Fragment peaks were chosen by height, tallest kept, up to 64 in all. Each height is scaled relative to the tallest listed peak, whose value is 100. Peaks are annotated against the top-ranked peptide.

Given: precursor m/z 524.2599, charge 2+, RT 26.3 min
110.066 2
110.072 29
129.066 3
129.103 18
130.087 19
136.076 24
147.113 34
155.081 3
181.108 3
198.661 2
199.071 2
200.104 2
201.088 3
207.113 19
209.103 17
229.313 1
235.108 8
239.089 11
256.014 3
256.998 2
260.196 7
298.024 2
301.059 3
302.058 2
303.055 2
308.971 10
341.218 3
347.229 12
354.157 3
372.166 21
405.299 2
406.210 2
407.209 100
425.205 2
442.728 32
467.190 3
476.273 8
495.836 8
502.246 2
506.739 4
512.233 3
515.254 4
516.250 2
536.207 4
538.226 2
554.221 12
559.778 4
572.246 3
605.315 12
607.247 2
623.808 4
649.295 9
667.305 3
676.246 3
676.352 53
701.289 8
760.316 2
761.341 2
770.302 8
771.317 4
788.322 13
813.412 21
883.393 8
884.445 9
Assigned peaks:
y1 147.113
y2 260.196
y3 347.229
y4 476.273
y5 605.315
y6 676.352
y7 813.412
y7²⁺ 407.209
y8 884.445
y8²⁺ 442.728
b2 235.108
b3 372.166
b5 572.246
b6 701.289
b7 788.322
y1-H2O 129.103
y1-NH3 130.087
b3-H2O 354.157
b8-H2O 883.393
a2 207.113
p-H2O²⁺ 515.254
int(AH-CO) 181.108
int(AE) 201.088
int(AH) 209.103
int(HAEE) 467.190
Imm-H 110.072
Imm-Y 136.076
Suggested sequence: YAHAEESIK
Confidence: 0.99
PTMs: none
Precursor error: +1.9 ppm
Explained intensity: 78%
Bonds covered: 8 of 8
From protein: 2-hydroxyacyl-CoA lyase 1 (HACL1, Q9UJ83)
Protein positions: 226-234

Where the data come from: Species: Homo sapiens. Dissociation method: HCD.